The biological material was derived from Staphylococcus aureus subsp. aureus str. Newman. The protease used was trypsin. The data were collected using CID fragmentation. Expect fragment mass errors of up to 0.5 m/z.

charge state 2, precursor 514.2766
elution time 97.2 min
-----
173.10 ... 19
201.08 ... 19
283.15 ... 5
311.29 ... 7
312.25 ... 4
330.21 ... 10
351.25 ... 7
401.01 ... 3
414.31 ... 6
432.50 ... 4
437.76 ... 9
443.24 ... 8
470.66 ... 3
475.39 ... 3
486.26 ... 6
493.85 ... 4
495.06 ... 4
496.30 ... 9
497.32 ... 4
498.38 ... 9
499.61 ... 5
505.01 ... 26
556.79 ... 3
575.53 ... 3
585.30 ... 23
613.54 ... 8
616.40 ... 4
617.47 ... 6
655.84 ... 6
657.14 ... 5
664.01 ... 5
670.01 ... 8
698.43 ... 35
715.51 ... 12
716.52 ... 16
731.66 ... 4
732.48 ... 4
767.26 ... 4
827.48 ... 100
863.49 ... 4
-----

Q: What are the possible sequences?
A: SLELSFGFK - near certain

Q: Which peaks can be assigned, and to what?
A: y7 at 827.48, y6 at 698.43, y5 at 585.30, a2 at 173.10, b2 at 201.08, b7-H2O at 716.52, b3 at 330.21, y4 at 498.38, b4 at 443.24, y3 at 351.25, y7²⁺ at 414.31, b8-H2O at 863.49